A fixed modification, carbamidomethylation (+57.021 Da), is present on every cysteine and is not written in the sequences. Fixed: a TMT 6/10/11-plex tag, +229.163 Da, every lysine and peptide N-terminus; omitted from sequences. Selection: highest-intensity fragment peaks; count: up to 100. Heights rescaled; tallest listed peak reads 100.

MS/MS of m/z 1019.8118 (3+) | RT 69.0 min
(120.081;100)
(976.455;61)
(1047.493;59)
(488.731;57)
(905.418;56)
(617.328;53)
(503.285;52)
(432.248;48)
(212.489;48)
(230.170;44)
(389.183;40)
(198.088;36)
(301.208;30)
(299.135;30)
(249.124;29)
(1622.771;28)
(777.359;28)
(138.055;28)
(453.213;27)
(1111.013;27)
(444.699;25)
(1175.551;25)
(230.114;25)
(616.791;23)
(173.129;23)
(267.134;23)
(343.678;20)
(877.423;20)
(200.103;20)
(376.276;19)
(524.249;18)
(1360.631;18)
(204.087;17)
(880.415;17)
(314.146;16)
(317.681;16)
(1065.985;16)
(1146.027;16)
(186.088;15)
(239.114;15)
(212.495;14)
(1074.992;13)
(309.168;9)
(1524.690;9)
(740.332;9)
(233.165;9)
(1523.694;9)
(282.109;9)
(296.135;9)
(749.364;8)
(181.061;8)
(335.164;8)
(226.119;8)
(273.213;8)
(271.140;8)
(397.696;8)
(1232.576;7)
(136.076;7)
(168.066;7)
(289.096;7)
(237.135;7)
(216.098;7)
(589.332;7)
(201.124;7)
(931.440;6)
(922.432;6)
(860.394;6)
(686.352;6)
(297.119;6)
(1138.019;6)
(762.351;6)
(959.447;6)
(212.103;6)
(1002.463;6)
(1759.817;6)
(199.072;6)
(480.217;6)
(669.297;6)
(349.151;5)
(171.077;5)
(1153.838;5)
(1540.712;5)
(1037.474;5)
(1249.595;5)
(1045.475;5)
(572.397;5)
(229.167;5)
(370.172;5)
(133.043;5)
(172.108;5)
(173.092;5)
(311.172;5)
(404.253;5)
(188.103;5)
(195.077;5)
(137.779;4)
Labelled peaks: 120.081 immonium F, 133.043 immonium C(cam), 136.076 immonium Y, 172.108 internal QA-CO, 173.092 internal AT, 173.129 internal SL-CO, 186.088 internal AN, 188.103 internal QS-CO, 198.088 internal QS-H2O, 200.103 internal QA, 201.124 internal SL, 212.103 internal TQ-H2O, 216.098 internal QS, 230.114 internal TQ, 230.170 intact tag, 237.135 internal VH, 239.114 internal HT, 249.124 y2-H2O, 267.134 y2, 271.140 internal QAA, 273.213 a1, 289.096 internal CQ, 296.135 internal HTG, 301.208 b1, 314.146 internal QGQ, 349.151 internal GQY, 404.253 a2, 432.248 b2, 503.285 b3, 589.332 a4, 617.328 b4, 749.364 a5, 777.359 b5, 877.423 a6, 880.415 b14 2+, 905.418 b6, 922.432 b15-NH3 2+, 959.447 b16 2+, 976.455 b7, 1037.474 b18-H2O 2+, 1047.493 b8, 1065.985 b19-H2O 2+, 1074.992 b19 2+, 1146.027 b21 2+, 1175.551 b9, 1232.576 b10, 1360.631 b11, 1523.694 b12, 1524.690 b12 iso1, 1622.771 b13, 1759.817 b14
Potential peptides:
- AMANCQAAQGQYVHTGSSGAAATQSLFT	0.99
Mods: only the fixed ones
Mass error: -4.8 ppm
Bond coverage: 18 of 27
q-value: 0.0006
Termini: one end was not made by the enzyme

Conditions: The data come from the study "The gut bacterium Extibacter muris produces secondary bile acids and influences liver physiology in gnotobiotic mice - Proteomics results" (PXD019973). The sample analysed here came from Mus musculus. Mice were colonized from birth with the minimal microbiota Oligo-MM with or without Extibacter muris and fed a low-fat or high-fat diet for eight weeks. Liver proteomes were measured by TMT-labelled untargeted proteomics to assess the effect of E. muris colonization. Conditions of this sample: material: liver. Protein cleavage by trypsin. The mass spectrometer used for acquisition was Q Exactive HF.